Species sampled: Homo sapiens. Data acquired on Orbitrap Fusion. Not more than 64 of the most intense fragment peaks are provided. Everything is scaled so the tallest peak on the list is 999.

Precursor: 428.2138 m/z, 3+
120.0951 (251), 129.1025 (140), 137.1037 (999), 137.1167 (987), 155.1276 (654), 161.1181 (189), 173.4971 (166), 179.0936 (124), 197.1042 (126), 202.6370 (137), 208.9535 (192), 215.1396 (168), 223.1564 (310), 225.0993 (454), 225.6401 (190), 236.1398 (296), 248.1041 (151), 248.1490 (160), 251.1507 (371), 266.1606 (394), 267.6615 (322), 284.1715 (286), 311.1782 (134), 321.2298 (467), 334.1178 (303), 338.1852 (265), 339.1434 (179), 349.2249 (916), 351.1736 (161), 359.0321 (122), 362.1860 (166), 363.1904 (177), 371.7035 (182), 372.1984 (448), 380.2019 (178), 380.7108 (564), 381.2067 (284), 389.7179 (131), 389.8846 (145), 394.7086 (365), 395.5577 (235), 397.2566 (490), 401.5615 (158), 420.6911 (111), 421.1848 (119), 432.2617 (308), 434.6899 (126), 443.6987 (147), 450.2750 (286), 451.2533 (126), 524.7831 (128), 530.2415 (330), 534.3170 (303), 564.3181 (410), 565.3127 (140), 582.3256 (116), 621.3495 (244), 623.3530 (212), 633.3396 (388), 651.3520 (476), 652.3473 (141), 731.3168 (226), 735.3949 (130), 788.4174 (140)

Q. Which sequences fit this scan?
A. R[+10.0083]S[+79.9663]LTNSHLEK[+8.0142]
Reliability: almost certain, 98%

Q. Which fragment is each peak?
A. 137.12 y1-H2O, 155.13 y1, 197.10 SH-CO internal, 215.14 LT internal, 223.16 HL-CO internal, 225.10 SH internal, 225.64 b4-H3PO4++, 236.14 b2-H3PO4, 251.15 HL internal, 266.16 y2-H2O, 267.66 y4++, 284.17 y2, 311.18 y5++, 334.12 b2, 338.19 SHL internal, 339.14 NSH internal, 349.22 b3-H3PO4, 362.19 HLE-H2O internal, 380.20 HLE internal, 394.71 b7-H3PO4++, 395.56 p-H3PO4+++, 397.26 y3, 434.69 b7-H2O++, 443.70 b7++, 450.28 b4-H3PO4, 451.25 b8-H3PO4++, 530.24 b4-H2O, 534.32 y4, 564.32 b5-H3PO4, 565.31 b5-H3PO4 isotope, 621.35 y5, 651.35 b6-H3PO4, 652.35 b6-H3PO4 isotope, 731.32 b6-H2O, 735.39 y6, 788.42 b7-H3PO4

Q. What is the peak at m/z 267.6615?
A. m/z: 267.6615 | Ion: y4++ | Description: the last 4 residues (HLEK), charge 2+

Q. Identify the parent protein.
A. Sodium-coupled neutral amino acid symporter 1 (SLC38A1, Q9H2H9), residues 51 to 60.

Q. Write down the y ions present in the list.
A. y1, y2, y3, y4, y5 and y6.

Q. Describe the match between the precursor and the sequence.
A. Calc. m/z 428.2139, error -0.1 ppm.